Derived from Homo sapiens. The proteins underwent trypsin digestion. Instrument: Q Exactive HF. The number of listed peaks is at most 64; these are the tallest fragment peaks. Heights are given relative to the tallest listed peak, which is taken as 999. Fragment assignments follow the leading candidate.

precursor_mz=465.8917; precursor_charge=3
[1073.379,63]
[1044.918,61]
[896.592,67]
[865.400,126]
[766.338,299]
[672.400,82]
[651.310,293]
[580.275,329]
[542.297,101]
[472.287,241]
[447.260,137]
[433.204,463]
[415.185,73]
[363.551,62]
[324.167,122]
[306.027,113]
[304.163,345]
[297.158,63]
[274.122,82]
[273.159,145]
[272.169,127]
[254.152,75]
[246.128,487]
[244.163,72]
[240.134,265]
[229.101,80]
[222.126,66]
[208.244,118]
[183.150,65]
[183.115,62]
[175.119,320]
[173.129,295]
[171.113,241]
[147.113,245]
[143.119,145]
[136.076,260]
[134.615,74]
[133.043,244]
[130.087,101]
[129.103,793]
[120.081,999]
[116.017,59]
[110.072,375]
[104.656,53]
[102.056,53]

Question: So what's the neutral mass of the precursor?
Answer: 1394.653 Da, obtained as 3 × (m/z − 1.00728).

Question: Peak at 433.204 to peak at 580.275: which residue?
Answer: gap=147.071; residue=phenylalanine (F); residue mass=147.068

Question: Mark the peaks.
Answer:
  175.119 y1 +R
  304.163 y2 +E
  433.204 y3 +E
  580.275 y4 +F
  651.310 y5 +A
  766.338 y6 +D
  865.400 y7 +V
  274.122 b2 +C[+57.0215]L
  133.043 a1
  246.128 a2
  102.056 immonium E
  120.081 immonium F

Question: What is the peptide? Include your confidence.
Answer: C[+57.0215]LEKVDAFEER - confident